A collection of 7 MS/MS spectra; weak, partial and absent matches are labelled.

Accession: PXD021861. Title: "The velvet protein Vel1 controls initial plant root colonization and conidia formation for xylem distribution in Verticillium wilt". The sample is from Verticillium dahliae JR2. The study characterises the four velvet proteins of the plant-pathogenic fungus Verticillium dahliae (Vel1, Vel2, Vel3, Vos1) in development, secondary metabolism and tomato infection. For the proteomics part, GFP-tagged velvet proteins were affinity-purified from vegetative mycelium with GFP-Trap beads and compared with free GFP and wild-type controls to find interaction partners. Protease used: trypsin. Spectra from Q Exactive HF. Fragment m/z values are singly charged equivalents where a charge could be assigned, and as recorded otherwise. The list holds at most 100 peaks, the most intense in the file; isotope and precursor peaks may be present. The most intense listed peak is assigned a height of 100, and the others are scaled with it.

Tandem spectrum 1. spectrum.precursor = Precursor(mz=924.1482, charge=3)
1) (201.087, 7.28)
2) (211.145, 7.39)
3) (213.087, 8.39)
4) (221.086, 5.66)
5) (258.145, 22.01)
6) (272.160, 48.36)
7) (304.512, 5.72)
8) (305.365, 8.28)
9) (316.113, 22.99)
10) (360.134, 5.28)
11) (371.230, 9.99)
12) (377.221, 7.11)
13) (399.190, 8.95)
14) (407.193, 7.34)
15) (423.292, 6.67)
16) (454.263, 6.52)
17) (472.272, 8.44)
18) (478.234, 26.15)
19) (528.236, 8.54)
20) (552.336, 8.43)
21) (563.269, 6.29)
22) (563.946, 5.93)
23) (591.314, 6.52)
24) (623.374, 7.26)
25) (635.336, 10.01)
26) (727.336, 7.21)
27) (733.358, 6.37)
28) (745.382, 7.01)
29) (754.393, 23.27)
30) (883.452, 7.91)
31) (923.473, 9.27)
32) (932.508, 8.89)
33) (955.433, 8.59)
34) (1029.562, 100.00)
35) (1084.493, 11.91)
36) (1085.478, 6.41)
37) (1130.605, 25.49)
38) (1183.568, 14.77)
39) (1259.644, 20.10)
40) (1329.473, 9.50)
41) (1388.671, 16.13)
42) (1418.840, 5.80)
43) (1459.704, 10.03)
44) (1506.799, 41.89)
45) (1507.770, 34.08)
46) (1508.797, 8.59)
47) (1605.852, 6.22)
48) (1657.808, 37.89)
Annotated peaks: 201.09 int. AE; 213.09 int. PD; 258.15 y2-H2O; 272.16 b3; 371.23 b4; 407.19 y3; 454.26 b5-H2O; 472.27 b5; 478.23 y4; 552.34 int. PDILL; 591.31 y5; 623.37 int. PDILLA; 635.34 b6; 932.51 y8; 1029.56 y9; 1130.61 y10; 1259.64 y11; 1388.67 y12; 1459.70 y13; 1657.81 y15
Candidate: SALVTYVTAGFPTAEETPDILLAMEK at M+3 (very high)

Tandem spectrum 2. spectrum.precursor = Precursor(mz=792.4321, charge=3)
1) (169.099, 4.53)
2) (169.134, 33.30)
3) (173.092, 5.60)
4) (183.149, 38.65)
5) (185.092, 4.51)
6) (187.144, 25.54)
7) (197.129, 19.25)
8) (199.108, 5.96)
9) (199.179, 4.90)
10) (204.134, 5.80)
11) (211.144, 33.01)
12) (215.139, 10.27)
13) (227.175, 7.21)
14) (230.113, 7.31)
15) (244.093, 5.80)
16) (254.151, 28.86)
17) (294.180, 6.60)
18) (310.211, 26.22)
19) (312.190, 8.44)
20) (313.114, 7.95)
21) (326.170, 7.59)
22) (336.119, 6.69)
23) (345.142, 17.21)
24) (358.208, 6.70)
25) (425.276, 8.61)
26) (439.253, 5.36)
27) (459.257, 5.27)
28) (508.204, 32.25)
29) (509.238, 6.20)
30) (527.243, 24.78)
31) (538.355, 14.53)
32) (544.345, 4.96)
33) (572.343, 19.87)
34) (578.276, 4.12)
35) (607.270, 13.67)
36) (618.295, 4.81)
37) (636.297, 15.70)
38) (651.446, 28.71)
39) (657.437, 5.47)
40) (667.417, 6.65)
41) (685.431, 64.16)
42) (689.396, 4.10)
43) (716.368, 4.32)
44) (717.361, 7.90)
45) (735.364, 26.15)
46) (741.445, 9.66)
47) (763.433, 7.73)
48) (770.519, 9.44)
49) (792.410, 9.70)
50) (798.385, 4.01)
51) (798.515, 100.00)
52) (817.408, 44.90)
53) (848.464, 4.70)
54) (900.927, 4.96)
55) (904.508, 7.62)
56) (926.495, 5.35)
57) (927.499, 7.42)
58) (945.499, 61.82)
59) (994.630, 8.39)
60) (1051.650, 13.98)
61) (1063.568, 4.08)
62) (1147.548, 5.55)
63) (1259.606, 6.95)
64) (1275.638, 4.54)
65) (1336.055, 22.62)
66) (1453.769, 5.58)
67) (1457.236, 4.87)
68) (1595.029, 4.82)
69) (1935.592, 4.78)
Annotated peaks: 187.14 a2; 197.13 b2-H2O; 204.13 y2; 215.14 b2; 741.45 y7; 904.51 y8; 945.50 y17^2; 1259.61 b12; 1453.77 y13
Candidate: TLTAVHDAILSDLVYPVEIVGK and a sodium ion in place of a proton (+21.982 Da), position not fixed by the fragments (low)

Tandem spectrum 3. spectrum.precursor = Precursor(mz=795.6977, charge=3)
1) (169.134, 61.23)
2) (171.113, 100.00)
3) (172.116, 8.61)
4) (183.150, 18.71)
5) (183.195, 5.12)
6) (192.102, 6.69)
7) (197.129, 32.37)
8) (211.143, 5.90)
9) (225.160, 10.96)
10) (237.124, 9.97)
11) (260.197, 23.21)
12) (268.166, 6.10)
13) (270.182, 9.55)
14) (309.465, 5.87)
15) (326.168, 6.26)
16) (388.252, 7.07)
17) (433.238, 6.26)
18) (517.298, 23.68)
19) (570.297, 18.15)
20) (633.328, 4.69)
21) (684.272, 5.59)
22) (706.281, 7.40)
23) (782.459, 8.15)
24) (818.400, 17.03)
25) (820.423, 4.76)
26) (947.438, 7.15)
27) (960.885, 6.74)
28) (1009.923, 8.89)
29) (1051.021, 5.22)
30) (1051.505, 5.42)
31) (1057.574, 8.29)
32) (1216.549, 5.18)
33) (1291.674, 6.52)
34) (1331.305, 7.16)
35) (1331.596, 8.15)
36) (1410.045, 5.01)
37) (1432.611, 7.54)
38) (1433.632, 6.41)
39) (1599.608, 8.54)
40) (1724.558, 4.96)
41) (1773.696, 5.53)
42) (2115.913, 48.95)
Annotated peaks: 169.13 int. VP-CO; 171.11 b2; 172.12 b2+i; 197.13 int. VP; 260.20 y2; 268.17 int. AVP; 270.18 b3; 388.25 y3; 517.30 y4; 818.40 y6; 820.42 b8-H2O; 1009.92 y17^2; 1432.61 y12; 1773.70 y15-NH3; 2115.91 y18
Candidate: VAVPVENEDGTTGFEWDEQLK, carrying a sodium ion in place of a proton (+21.982 Da) at an undetermined site (low)

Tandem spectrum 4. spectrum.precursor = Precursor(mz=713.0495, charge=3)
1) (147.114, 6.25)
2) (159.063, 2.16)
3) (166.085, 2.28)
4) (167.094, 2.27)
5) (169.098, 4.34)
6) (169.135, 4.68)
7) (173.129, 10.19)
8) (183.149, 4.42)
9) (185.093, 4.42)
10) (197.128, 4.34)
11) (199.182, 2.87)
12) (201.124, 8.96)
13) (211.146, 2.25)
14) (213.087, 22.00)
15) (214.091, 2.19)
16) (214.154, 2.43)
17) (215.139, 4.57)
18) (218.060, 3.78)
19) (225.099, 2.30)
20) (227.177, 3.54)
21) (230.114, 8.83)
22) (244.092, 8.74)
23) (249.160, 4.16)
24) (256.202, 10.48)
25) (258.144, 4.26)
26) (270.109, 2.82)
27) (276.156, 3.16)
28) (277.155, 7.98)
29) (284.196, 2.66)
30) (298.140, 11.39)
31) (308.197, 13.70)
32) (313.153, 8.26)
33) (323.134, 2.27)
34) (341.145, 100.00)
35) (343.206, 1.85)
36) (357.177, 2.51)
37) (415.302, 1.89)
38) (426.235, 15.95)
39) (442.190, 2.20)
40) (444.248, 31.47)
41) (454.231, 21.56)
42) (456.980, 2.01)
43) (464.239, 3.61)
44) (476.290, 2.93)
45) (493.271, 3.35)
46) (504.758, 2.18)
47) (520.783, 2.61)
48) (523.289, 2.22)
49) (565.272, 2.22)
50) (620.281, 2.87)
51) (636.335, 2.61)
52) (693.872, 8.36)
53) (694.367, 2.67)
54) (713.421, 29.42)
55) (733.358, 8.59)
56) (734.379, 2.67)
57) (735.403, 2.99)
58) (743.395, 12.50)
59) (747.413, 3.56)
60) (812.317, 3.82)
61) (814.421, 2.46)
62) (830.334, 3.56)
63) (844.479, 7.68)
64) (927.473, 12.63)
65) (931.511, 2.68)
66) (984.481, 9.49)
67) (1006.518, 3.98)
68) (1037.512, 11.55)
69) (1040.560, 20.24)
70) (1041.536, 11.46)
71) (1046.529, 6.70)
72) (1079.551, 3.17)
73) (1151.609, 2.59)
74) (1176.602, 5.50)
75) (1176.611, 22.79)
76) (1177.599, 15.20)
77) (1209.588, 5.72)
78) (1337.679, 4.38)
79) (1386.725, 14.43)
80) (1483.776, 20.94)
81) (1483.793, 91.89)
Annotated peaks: 147.11 y1; 173.13 a2; 201.12 b2; 258.14 y2-H2O; 276.16 y2; 298.14 int. PAE; 308.20 int. LPP; 341.15 int. PDQ; 357.18 int. DQL; 426.24 y4-H2O; 444.25 y4; 454.23 int. PDQL; 476.29 int. PPLPA; 504.76 y8^2; 565.27 int. H(cam)QEL; 620.28 int. PAH(cam)QE; 636.34 b6-H2O; 693.87 y12^2; 734.38 b7-NH3; 814.42 y7; 931.51 b17^2; 1040.56 b10-H2O; 1079.55 y9; 1176.60 y10; 1386.73 y12; 1483.79 y13
Candidate: VTPDQLPPLPAH(cam)QELPAEK (very low); alternatively VTPDQLPPLPAHQE(cam)LPAEK (very low)
Localization is not certain.

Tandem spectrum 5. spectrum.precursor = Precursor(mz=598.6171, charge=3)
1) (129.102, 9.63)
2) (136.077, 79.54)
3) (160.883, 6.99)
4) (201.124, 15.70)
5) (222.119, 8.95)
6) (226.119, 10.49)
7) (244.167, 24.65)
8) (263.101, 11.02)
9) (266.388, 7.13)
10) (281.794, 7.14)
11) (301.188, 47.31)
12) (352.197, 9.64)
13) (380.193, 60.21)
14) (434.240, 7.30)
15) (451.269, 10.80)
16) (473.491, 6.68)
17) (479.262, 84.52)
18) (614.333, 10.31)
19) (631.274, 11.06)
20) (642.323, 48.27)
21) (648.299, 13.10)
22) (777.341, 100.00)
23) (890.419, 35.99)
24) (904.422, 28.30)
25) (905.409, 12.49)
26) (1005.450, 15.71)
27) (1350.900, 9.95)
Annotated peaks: 129.10 y1-H2O; 136.08 immonium Y; 226.12 int. PQ; 244.17 y2; 263.10 int. FD; 301.19 y3; 352.20 a4; 380.19 b4; 451.27 a5; 479.26 b5; 614.33 a6; 631.27 y5-NH3; 642.32 b6; 648.30 y5; 777.34 y6; 890.42 y7; 904.42 b8; 1005.45 y8
Candidate: PGPQVYFDIEW(diox)EGPK (high)

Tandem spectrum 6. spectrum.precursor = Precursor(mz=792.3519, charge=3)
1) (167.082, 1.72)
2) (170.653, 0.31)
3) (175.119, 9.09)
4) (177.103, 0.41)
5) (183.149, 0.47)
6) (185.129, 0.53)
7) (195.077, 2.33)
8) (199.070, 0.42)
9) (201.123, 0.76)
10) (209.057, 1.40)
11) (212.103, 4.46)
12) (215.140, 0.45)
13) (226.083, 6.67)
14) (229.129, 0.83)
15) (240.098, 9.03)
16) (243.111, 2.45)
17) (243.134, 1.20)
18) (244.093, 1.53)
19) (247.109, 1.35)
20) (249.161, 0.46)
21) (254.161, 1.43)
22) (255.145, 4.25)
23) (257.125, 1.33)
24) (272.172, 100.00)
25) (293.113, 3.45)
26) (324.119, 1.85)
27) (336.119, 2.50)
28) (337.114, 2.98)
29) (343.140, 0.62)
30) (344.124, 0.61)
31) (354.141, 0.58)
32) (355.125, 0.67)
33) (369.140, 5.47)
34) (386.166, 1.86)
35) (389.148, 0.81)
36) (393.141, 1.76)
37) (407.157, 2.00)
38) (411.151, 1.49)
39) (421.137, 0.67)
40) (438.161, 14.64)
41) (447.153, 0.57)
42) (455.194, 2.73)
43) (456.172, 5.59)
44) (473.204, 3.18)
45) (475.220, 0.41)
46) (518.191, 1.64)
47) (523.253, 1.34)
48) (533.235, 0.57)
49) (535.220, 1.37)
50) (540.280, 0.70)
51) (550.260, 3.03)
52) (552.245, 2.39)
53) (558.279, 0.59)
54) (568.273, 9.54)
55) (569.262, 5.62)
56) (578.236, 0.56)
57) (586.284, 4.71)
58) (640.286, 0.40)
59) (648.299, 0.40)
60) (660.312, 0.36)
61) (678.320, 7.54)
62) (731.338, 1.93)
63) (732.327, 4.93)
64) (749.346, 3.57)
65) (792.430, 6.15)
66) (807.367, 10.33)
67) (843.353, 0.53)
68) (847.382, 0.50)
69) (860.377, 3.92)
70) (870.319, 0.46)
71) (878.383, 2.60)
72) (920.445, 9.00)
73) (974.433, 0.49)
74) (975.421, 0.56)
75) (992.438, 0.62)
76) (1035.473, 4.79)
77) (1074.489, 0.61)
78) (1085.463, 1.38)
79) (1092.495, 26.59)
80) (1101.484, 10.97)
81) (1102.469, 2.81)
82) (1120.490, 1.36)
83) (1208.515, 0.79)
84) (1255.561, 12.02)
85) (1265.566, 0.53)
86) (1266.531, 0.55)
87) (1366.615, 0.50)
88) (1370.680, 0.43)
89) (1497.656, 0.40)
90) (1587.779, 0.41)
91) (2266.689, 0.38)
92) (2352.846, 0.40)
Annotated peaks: 175.12 y1; 201.12 int. SL; 215.14 int. LE-CO; 226.08 int. EN-H2O; 229.13 a2; 240.10 b2-NH3; 243.11 int. NQ; 243.13 int. LE; 244.09 int. EN; 254.16 y2-H2O; 255.15 y2-NH3; 257.13 b2; 272.17 y2; 293.11 int. YE; 336.12 int. YGD; 369.14 b3-NH3; 386.17 b3; 389.15 int. YEN-H2O; 407.16 int. YEN; 455.19 b4-H2O; 456.17 b4-NH3; 473.20 b4; 533.24 y4-NH3; 550.26 y4; 568.27 b5-H2O; 569.26 b5-NH3; 586.28 b5; 660.31 y5-H2O; 678.32 y5; 731.34 b6-H2O; 732.33 b6-NH3; 749.35 b6; 807.37 y6; 860.38 b7-H2O; 878.38 b7; 920.45 y7; 992.44 b8; 1035.47 y8; 1074.49 y9-H2O; 1092.50 y9; 1102.47 b9-H2O; 1120.49 b9; 1255.56 y10; 1266.53 b10-NH3; 1497.66 y12
Candidate: (cam)-QAESLYENQYGDLEQYDPR (low)

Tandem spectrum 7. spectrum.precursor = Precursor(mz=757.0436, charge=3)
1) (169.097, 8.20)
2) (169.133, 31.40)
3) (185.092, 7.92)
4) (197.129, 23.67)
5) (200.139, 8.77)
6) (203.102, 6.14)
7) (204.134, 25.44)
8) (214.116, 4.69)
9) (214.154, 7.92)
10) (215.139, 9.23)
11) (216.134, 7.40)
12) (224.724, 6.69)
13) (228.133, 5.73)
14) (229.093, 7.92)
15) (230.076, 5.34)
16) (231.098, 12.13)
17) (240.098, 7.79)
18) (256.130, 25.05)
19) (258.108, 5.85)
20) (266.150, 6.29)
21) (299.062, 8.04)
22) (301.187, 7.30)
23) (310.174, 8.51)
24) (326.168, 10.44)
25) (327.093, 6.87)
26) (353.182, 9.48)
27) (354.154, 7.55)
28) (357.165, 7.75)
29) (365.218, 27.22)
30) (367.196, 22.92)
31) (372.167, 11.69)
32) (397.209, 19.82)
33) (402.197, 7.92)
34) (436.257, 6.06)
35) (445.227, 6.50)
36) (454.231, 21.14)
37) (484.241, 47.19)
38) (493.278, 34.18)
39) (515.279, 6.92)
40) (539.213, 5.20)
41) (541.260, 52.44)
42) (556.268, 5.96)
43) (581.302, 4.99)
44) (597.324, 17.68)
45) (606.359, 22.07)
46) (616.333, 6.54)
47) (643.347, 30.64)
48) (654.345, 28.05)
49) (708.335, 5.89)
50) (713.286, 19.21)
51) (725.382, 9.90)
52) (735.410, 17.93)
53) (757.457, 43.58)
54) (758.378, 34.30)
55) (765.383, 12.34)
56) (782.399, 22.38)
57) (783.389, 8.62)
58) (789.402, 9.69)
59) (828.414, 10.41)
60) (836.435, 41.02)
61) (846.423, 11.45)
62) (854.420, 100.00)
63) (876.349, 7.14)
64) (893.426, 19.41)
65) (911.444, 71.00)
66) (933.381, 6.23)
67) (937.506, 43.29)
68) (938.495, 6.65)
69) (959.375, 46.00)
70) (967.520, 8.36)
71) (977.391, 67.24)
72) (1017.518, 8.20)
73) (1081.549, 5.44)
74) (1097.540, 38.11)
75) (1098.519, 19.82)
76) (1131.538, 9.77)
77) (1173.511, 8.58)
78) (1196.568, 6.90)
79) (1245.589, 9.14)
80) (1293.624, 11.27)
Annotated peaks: 256.13 b2-NH3; 310.17 y2; 397.21 y3; 402.20 b3; 445.23 int. ELTT; 484.24 y4; 515.28 b4; 597.32 y5; 616.33 b5; 725.38 y6; 828.41 b7-H2O; 846.42 b7; 854.42 y7; 967.52 y8; 1081.55 y9
Candidate: (cam)-SKELTTEIDNNIEQISSYK (very low); alternatively SKE(cam)LTTEIDNNIEQISSYK (very low); alternatively SKELTTEIDNNIEQISSYK(cam) (very low); alternatively SK(cam)ELTTEIDNNIEQISSYK (very low)
Localization is not certain.